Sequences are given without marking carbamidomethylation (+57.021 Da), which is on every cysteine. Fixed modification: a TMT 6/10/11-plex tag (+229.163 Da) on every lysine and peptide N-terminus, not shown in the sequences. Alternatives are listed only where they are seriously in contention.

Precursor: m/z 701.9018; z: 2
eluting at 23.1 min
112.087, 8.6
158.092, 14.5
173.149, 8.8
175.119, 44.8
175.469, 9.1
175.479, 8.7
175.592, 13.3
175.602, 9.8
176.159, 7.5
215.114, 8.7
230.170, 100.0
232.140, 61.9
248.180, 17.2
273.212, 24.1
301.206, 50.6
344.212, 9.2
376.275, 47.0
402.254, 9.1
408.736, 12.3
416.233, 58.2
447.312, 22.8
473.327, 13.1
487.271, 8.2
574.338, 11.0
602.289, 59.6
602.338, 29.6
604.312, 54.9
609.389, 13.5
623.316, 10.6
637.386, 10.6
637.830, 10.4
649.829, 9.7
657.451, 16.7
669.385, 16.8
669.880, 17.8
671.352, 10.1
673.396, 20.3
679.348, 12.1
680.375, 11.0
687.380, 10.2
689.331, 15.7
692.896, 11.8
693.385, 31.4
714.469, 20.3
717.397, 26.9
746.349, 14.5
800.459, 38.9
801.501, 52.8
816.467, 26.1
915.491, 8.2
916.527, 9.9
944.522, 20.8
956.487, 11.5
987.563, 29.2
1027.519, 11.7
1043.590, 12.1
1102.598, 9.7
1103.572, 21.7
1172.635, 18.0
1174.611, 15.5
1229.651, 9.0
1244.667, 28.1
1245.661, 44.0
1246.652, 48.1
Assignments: 230.170 -> whole tag, 273.212 -> a1, 301.206 -> b1, 376.275 -> y1, 416.233 -> b2, 447.312 -> y2, 487.271 -> b3, 657.451 -> y4, 689.331 -> b5, 692.896 -> prec-H2O++, 693.385 -> prec-NH3++, 714.469 -> y5, 746.349 -> b6, 801.501 -> y6, 916.527 -> y7, 956.487 -> b8, 987.563 -> y8, 1027.519 -> b9, 1102.598 -> y9
Putative IDs:
1) ADADSGPLAK (confidence 99%)
Modifications: only the fixed ones
Elemental formula: C55[13C]8H105N13[15N]2O20
Calculated mass: 1401.7869 Da
Precursor mass error: +1.5 ppm
Matched intensity: 38%
Bond coverage: 8 of 9
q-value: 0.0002
Neutral mass: 1401.789 Da

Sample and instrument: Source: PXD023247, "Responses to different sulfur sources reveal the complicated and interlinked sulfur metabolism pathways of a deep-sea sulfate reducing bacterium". The sample was sourced from Oceanidesulfovibrio marinus. Experimental condition: run type: fraction series; strain: CS1; material: cells. Proteins were subjected to digestion with trypsin. Instrument used: Q Exactive Plus. Fragmentation used: HCD.